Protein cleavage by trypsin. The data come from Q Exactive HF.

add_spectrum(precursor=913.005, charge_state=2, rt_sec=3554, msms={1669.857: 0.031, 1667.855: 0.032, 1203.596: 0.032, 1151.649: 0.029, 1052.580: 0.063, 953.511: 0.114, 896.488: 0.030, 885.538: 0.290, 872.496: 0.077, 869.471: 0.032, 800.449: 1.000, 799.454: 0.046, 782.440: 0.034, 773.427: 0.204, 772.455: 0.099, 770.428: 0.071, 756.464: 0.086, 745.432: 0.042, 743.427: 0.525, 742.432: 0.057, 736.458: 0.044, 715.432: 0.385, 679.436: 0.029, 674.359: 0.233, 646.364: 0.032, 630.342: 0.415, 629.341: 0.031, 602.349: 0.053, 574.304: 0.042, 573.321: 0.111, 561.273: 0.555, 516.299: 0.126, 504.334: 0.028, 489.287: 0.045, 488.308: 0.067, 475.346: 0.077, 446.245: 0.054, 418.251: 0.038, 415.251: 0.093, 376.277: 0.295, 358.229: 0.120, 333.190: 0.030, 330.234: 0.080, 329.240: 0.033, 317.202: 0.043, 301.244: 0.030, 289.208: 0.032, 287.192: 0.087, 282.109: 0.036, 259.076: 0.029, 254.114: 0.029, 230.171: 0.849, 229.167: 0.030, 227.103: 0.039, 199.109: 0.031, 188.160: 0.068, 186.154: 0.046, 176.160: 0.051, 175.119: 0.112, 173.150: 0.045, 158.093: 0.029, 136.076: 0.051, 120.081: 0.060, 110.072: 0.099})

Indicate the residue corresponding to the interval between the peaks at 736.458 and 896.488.
Difference 160.030, in line with cysteine (C) with carbamidomethylation (residue mass 160.031).

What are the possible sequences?
[TMT6plex]-SEDIVVGC[Carbamidomethyl]GGFVK[TMT6plex]
Confidence: firm
Alternatives: none found

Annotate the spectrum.
immonium F at 120.081, intact tag at 230.171, a(1) at 289.208, b(1) at 317.202, y(1) at 376.277, a(2) at 418.251, b(2) at 446.245, y(2) at 475.346, b(3) at 561.273, a(4) at 646.364, b(4) at 674.359, y(4) at 679.436, y(5) at 736.458, a(5) at 745.432, b(5) at 773.427, b(6) at 872.496, y(6) at 896.488, y(7) at 953.511, y(8) at 1052.580, y(9) at 1151.649, b(10) at 1203.596

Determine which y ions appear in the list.
y1, y2, y4, y5, y6, y7, y8 and y9.

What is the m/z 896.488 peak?
The peak at m/z 896.488 is y(6): the last 6 residues (CGGFVK), charge 1+.

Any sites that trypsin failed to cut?
No site was missed.